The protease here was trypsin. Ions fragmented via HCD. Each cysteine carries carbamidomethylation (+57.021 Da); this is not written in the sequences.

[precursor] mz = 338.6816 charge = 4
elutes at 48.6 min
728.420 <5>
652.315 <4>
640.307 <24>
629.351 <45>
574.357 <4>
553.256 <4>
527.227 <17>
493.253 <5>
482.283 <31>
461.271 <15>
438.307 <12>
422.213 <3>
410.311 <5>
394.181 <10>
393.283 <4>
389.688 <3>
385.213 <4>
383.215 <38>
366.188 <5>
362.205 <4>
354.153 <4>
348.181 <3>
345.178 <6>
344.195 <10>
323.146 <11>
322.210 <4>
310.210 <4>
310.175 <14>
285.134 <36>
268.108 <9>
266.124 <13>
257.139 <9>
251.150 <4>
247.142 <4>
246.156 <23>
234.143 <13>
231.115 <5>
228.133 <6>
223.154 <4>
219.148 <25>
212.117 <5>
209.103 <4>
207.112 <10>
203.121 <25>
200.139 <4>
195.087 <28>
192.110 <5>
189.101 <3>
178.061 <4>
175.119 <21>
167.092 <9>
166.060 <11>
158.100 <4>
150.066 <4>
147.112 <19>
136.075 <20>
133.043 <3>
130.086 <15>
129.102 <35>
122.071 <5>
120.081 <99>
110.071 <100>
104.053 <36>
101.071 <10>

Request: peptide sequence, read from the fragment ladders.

For the precursor at m/z 338.6816 in charge state 4+, the neutral mass is 1350.697 Da.

From the C-terminus, the y series, with water plus one proton (19.018) as its origin:
y1 175.119: +156.101 = R
y2 246.156: +71.037 = A
y3 383.215: +137.059 = H
y4 482.283: +99.068 = V
y5 629.351: +147.068 = F
y6 728.420: +99.069 = V
What remains between the final y ion and the whole peptide (MH+)? 623.28 = a gap (residues unknown)

The b series goes from the N-terminus, and its starting value is a proton (1.007):
b(n) 266.124: +265.117 = possibly H + Q (order not shown)
b(n) 394.181: +128.057 = Q
b(n) 493.253: +99.072 = V

Given the precursor mass, the b ion at 493.253 and the y ion at 728.420 break bonds that are 131.04 apart: M

From these steps alone: (265.117 Da)QVMVFVHAR.

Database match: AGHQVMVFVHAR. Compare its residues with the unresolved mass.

- AGH: calculated 265.117, observed 265.117
Calculated mass 1350.698 Da; observed 1350.697 Da.

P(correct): 99%
Fragment matches: 101.071 is a2; 104.053 is immonium M; 110.071 is immonium H; 120.081 is immonium F; 167.092 is internal-GH-CO; 175.119 is y1; 192.110 is y3 2+; 195.087 is internal-GH; 200.139 is internal-QV-CO; 203.121 is internal-VM-CO; 209.103 is internal-HA; 219.148 is internal-VF-CO; 228.133 is internal-QV; 231.115 is internal-VM; 246.156 is y2; 247.142 is internal-VF; 266.124 is b3; 323.146 is internal-GHQ; 366.188 is y3-NH3; 383.215 is y3; 394.181 is b4; 422.213 is internal-GHQV; 482.283 is y4; 493.253 is b5; 629.351 is y5; 728.420 is y6